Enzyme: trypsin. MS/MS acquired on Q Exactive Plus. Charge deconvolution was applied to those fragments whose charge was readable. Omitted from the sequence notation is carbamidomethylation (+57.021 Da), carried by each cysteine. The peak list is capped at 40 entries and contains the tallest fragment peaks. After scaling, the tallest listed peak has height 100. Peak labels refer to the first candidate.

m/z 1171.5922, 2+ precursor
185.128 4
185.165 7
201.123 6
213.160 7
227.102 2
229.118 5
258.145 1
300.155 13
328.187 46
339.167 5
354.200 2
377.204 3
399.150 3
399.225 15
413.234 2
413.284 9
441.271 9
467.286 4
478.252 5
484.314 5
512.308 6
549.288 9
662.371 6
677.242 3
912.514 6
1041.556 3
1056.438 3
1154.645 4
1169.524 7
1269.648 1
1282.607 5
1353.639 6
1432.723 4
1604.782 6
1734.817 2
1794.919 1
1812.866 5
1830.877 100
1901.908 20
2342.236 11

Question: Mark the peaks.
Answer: {"y16": 1830.877, "b3": 328.187, "y17": 1901.908, "internal VDIA": 399.225, "internal DIA": 300.155, "y5": 549.288, "b4": 441.271, "b2": 213.160, "a2": 185.165, "y14": 1604.782, "y6": 662.371, "internal DI-CO": 201.123, "b5": 512.308, "y8": 912.514, "a5": 484.314, "y4": 478.252, "y16-H2O": 1812.866, "internal DI": 229.118, "y10": 1154.645, "y12": 1432.723, "internal IA": 185.128, "y3": 377.204, "internal PEGDYD": 677.242, "internal PEGD": 399.150, "y9": 1041.556, "internal PE": 227.102, "y2-H2O": 258.145}

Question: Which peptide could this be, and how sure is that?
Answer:
1. LVDIAPEGDYDIEHIIATTEK	0.99

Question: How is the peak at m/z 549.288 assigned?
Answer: m/z 549.288 corresponds to y5, i.e. the last 5 residues (ATTEK), charge 1+.